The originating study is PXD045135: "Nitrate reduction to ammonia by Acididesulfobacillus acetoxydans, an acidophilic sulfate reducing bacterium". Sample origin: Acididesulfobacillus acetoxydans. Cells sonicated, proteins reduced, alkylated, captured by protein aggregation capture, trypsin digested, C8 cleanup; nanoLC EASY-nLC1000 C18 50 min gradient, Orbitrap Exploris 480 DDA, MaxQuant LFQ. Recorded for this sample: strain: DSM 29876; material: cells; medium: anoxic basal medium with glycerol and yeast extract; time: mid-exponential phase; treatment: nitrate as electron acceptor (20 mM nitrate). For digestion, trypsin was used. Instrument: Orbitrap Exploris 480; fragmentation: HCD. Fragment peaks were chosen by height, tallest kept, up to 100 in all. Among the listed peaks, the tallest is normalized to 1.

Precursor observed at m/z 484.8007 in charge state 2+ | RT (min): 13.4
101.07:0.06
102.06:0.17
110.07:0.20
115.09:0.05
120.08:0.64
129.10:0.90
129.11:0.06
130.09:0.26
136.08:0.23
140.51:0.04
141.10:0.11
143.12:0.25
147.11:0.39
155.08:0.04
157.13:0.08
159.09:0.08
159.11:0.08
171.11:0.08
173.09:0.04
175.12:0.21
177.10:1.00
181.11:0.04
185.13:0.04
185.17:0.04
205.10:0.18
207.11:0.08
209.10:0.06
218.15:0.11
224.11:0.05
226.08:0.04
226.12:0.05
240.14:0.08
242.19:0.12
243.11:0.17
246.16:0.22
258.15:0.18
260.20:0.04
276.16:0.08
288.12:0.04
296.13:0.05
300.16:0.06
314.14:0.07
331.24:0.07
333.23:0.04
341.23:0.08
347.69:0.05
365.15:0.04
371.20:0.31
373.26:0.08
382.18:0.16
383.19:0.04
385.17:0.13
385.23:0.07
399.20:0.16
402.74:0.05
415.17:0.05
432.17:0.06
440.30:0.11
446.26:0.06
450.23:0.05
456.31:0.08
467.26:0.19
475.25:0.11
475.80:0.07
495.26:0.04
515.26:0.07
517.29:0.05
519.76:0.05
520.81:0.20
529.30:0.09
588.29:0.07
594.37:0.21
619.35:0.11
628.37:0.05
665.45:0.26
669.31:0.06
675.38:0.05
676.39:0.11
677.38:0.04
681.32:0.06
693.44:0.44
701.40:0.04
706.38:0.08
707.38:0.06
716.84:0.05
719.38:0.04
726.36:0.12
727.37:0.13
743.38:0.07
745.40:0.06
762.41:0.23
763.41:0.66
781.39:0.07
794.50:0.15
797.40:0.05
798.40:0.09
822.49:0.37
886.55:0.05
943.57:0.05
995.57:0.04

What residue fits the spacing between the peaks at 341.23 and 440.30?
The spacing comes out at 99.07. That corresponds to valine (V), residue mass 99.07.

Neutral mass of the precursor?
967.587 Da; that is (m/z − 1.00728) times 2.

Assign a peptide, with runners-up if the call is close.
ALRVPGVEK, probability 0.99

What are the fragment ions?
ion	m/z
Imm-E	102.06
y1-H2O	129.10
Imm-R	129.11
y1-NH3	130.09
y1	147.11
a2	157.13
b2	185.13
y2-H2O	258.15
y2	276.16
b3	341.23
b8-H2O++	402.74
b4	440.30
y5	529.30
b6	594.37
y6	628.37
a7	665.45
b7	693.44
b8	822.49

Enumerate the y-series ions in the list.
y1, y2, y5 and y6.

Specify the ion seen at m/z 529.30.
For m/z 529.30, the assignment is y5: the last 5 residues (PGVEK), charge 1+.